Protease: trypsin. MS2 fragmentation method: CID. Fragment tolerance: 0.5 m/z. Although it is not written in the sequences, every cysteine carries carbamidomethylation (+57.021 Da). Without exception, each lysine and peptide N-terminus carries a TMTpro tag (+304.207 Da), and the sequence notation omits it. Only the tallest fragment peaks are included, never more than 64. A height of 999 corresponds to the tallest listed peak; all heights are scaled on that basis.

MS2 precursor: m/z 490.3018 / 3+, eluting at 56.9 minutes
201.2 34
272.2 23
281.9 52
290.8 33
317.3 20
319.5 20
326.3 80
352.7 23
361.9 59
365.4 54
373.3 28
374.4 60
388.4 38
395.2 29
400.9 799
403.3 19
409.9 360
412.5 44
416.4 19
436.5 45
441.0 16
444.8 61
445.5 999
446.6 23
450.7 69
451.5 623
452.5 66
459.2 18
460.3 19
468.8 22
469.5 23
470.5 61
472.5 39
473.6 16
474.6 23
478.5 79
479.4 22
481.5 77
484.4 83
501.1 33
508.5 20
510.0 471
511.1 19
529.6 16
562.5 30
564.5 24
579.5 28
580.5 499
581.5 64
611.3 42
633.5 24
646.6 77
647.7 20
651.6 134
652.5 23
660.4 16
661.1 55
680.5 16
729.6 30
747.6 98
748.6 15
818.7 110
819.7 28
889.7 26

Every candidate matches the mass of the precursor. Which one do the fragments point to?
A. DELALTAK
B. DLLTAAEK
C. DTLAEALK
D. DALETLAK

Result: B, DLLTAAEK.

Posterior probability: 99%
Peak identities: {"290.8": "y_2(2+)", "326.3": "y_3(2+)", "361.9": "y_4(2+)", "374.4": "b_4(2+)", "400.9": "b_5-H2O(2+)", "409.9": "b_5(2+)", "412.5": "y_5(2+)", "445.5": "b_6(2+)", "451.5": "y_1", "452.5": "y_1 isotope", "484.4": "parent-H2O(3+)", "510.0": "b_7(2+)", "562.5": "y_2-H2O", "580.5": "y_2", "581.5": "y_2 isotope", "633.5": "y_3-H2O", "646.6": "b_3", "647.7": "b_3 isotope", "651.6": "y_3", "652.5": "y_3 isotope", "747.6": "b_4", "748.6": "b_4 isotope", "818.7": "b_5", "819.7": "b_5 isotope", "889.7": "b_6"}